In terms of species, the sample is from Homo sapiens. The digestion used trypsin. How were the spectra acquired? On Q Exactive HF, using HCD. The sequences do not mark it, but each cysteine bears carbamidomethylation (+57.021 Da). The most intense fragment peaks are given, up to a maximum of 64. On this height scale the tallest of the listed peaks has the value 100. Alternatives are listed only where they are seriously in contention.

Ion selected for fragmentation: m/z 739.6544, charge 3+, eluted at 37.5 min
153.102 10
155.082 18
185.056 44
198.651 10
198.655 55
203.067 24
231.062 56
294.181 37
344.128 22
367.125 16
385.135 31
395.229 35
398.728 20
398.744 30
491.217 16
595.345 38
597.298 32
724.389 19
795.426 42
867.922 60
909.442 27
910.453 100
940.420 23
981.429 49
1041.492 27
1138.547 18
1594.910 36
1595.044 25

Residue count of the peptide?
It contains 19 residues.

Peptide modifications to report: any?
Yes, the peptide carries phosphorylation on T4.

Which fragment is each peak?
294.181: y2, 395.229: y3, 595.345: y5, 724.389: y6, 795.426: y7, 910.453: y8, 1041.492: y9, 1138.547: y10, 867.922: y15²⁺, 231.062: b2, 909.442: y16-H3PO4²⁺, 385.135: b4-H3PO4, 981.429: b9-H3PO4, 491.217: b9-H3PO4²⁺, 203.067: a2, 344.128: int PMD, 597.298: int PVRDE

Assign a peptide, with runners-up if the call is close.
#1 DDAT(+79.97)PVRDEPMDAESITFK | near certain, 99%

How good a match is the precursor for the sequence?
Error in ppm: +3.1 (calculated m/z 739.6521).

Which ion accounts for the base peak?
The ion y8 gives the peak at m/z 910.453; it corresponds to the last 8 residues (DAESITFK), charge 1+.

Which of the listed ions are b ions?
b2.

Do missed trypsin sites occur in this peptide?
1: after R7.